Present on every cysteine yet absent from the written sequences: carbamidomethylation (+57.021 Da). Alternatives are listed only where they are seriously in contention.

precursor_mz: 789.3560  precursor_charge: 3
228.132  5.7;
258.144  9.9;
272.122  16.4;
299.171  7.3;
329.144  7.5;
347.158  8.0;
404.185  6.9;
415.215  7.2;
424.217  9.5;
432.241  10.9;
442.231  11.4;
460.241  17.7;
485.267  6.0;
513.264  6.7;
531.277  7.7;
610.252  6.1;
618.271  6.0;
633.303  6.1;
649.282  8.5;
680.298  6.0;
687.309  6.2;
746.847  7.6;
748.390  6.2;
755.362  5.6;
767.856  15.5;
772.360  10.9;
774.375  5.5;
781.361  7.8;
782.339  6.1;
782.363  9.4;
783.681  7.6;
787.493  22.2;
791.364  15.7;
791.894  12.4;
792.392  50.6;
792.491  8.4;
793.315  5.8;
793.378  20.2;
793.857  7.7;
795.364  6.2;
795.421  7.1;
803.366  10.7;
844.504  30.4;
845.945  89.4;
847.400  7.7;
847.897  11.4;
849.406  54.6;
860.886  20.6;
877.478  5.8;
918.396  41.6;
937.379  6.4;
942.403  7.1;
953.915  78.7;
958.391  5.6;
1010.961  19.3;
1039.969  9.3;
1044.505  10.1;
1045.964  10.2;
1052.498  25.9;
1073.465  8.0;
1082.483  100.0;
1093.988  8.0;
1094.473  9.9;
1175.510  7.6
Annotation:
- 767.856: y(14)(2+)
- 803.366: y(15)(2+)
- 860.886: y(16)(2+)
- 918.396: y(17)(2+)
- 953.915: y(18)(2+)
- 1082.483: y(21)(2+)
- 347.158: b(4)
- 460.241: b(5)
- 531.277: b(6)
- 1045.964: b(21)(2+)
- 258.144: y(2)-H2O
- 1073.465: y(21)-H2O(2+)
- 272.122: b(3)-H2O
- 329.144: b(4)-H2O
- 442.231: b(5)-H2O
- 513.264: b(6)-H2O
- 783.681: prec-NH3(3+)
Ranking:
- TTSGLADDASNSEDRLEGAAEEK | high, 90%
Modifications: none
Formula: C93H152N28O44
Calculated mass: 2365.0517 Da
Matched intensity: 38%
Backbone bonds with an ion: 8 of 22
Stretches of unproven order: S3-G4, S10-E21, E22-K23

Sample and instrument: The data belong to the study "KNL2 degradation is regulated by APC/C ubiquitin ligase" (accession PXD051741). This sample is of Arabidopsis thaliana origin. The sample: extract: IgG bead affinity purification, in-gel tryptic digest. Proteins were subjected to digestion with trypsin. Acquisition instrument: maXis.